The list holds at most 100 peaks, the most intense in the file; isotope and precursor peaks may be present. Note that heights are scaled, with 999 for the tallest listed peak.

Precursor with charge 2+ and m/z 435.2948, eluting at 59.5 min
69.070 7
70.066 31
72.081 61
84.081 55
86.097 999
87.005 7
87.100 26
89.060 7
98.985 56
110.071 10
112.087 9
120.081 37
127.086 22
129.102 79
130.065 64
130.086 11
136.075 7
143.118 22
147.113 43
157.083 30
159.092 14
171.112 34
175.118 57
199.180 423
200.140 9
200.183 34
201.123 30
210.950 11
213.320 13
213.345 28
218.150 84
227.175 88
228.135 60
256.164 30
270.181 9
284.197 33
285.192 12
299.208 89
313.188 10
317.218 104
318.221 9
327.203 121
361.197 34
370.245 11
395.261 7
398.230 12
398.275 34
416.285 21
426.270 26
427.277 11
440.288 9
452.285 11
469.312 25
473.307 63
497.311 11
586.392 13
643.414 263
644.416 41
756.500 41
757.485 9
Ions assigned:
y1 +K	147.113
y2 +A	218.150
y3 +V	317.218
y4 +V	416.285
y5 +G	473.307
y6 +L	586.392
y7 +G	643.414
y8 +L	756.500
b2 +LL	227.175
b3 +G	284.197
y1-H2O	129.102
y1-NH3	130.086
y2-H2O	200.140
y2-NH3	201.123
y3-H2O	299.208
y4-H2O	398.275
a2	199.180
internal LG-CO	143.118
internal LG	171.112
internal GLG	228.135
internal GVV	256.164
internal LGV	270.181
internal GLGV	327.203
imm V	72.081
imm K-NH3	84.081
imm L/I	86.097
imm L/I 13C	87.100
a2 13C	200.183
y3 13C	318.221
y7 13C	644.416
Putative peptide: LLGLGVVAK
ID confidence: high
Modifications: none
Chemical formula: C41H76N10O10
Matched intensity: 83%
Bond coverage: 8 of 8
Protein: Protein kinase domain-containing protein (DPMN_067471, A0A9D4BTK8)
Organism: Dreissena polymorpha

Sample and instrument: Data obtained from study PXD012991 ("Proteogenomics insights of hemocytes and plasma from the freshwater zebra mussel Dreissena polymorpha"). Source organism: Dreissena polymorpha. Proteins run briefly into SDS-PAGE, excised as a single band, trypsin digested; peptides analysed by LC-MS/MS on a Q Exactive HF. Peptides were produced with trypsin as the protease.